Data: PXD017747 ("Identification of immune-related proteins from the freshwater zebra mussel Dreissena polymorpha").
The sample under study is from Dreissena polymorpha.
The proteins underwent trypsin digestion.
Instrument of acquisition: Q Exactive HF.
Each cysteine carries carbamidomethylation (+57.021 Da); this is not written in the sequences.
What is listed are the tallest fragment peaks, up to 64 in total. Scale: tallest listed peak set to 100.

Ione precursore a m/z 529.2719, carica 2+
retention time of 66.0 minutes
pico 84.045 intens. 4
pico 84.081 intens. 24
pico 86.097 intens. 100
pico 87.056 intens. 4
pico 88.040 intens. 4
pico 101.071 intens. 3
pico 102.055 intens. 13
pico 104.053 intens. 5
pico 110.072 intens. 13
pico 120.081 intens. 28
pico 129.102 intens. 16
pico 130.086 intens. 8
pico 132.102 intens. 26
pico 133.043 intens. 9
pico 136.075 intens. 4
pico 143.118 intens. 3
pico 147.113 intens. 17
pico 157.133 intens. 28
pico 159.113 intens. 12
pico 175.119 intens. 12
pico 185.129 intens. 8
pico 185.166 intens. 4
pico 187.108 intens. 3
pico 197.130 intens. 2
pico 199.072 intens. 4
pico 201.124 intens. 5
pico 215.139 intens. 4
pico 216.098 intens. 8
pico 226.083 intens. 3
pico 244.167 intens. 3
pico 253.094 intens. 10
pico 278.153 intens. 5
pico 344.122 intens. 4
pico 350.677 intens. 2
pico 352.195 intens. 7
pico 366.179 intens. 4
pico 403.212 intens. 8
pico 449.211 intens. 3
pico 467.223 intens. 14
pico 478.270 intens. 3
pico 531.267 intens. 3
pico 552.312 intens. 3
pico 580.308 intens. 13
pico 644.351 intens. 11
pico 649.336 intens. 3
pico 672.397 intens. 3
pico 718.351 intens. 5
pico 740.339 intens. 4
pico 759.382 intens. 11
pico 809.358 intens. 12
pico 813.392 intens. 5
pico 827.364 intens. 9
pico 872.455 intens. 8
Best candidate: TLHDLCSVL
How sure: near certain
Modified residues: only the fixed ones
Monoisotopic mass: 1056.5274 Da
Error: +1.8 ppm
Explained intensity: 43%
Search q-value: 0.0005
Stretches of unproven order: T1-L2
Peak labels:
m/z 132.10: y1
m/z 215.14: b2
m/z 352.20: b3
m/z 467.22: b4
m/z 580.31: b5
m/z 740.34: b6
m/z 827.36: b7
m/z 197.13: b2-H2O
m/z 449.21: b4-H2O
m/z 809.36: b7-H2O
m/z 552.31: a5
m/z 366.18: int LHD
m/z 86.10: imm L/I
m/z 88.04: imm D
m/z 110.07: imm H
m/z 133.04: imm C(cam)
Likely co-fragmented peptide: ALLDIQPMR, charge 2, m/z 528.80; its peaks: y1 175.12, b2 185.13, y3 403.21, y4 531.27, y5 644.35, y6 759.38